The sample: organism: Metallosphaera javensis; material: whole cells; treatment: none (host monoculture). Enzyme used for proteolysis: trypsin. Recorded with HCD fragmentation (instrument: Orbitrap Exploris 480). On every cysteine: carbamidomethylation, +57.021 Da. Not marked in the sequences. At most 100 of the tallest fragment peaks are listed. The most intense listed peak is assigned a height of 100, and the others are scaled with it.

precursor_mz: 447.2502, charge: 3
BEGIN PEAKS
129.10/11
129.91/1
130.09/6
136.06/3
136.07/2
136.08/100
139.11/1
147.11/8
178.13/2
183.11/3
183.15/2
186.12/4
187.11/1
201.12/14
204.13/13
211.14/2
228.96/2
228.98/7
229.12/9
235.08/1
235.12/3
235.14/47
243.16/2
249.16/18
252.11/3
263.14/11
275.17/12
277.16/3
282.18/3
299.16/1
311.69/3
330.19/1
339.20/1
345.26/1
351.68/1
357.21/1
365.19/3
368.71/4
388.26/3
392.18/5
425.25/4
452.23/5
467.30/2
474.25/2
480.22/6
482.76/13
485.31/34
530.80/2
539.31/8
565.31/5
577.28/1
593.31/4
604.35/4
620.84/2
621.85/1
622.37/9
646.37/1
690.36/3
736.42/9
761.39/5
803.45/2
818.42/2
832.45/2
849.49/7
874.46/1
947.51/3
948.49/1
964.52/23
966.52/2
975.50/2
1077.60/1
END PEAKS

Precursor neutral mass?
1338.729 Da, found by subtracting 1.00728 from the m/z and multiplying the difference by 3.

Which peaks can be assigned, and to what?
| m/z | ion |
|---|---|
| 147.11 | y1 +K |
| 204.13 | y2 +G |
| 275.17 | y3 +A |
| 388.26 | y4 +L |
| 485.31 | y5 +P |
| 243.16 | y5++ |
| 622.37 | y6 +H |
| 311.69 | y6++ |
| 736.42 | y7 +N |
| 368.71 | y7++ |
| 849.49 | y8 +L |
| 425.25 | y8++ |
| 964.52 | y9 +D |
| 482.76 | y9++ |
| 1077.60 | y10 +I |
| 539.31 | y10++ |
| 620.84 | y11++ +Y |
| 263.14 | b2 +VY |
| 129.10 | y1-H2O |
| 130.09 | y1-NH3 |
| 186.12 | y2-H2O |
| 187.11 | y2-NH3 |
| 474.25 | y9-NH3++ |
| 530.80 | y10-NH3++ |
| 235.14 | a2 |
| 183.15 | int(PL-CO) |
| 201.12 | int(ID-CO) |
| 211.14 | int(PL) |
| 229.12 | int(ID) |
| 235.12 | int(HP) |
| 249.16 | int(YI-CO) |
| 252.11 | int(NH) |
| 277.16 | int(YI) |
| 282.18 | int(PLA) |
| 339.20 | int(PLAG) |
| 365.19 | int(LNH) |
| 392.18 | int(YID) |
| 480.22 | int(DLNH) |
| 136.08 | imm(Y) |

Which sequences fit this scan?
VYIDLNHPLAGK
Est. probability: 99%
Close rivals: -